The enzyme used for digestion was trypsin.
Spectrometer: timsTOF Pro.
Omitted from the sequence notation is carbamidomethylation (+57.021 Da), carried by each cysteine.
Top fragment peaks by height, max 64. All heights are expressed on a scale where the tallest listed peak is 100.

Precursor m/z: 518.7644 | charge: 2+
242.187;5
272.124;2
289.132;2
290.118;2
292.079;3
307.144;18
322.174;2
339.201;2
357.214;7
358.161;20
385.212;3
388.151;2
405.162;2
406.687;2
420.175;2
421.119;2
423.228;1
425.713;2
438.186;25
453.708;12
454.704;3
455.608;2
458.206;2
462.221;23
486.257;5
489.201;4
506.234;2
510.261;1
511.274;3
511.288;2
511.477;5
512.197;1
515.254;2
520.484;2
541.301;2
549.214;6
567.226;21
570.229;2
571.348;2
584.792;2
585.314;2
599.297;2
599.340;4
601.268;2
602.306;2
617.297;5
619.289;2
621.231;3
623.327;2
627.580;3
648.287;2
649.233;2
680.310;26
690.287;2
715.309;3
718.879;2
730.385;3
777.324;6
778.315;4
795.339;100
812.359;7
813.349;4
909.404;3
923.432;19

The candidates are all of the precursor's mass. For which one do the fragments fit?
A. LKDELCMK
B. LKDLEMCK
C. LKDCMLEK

Select B (LKDLEMCK). Ion types: b and y; matched: 9 for A, 11 for B and 7 for C.

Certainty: confident
Interpreted peaks: {"y2 +CK": 307.144, "y3 +M": 438.186, "y4 +E": 567.226, "y5 +L": 680.310, "y6 +D": 795.339, "y7 +K": 923.432, "y7^2": 462.221, "b2 +LK": 242.187, "b3 +D": 357.214, "b5 +LE": 599.340, "b6 +M": 730.385, "y2-18": 289.132, "y2-17": 290.118, "y3-18": 420.175, "y4-18": 549.214, "y6-18": 777.324, "y6-17": 778.315, "y7-17^2": 453.708, "b3-18": 339.201, "a5": 571.348, "int. MC": 292.079, "int. DLE": 358.161, "int. EMC": 421.119, "int. KDLE": 486.257, "int. DLEM": 489.201}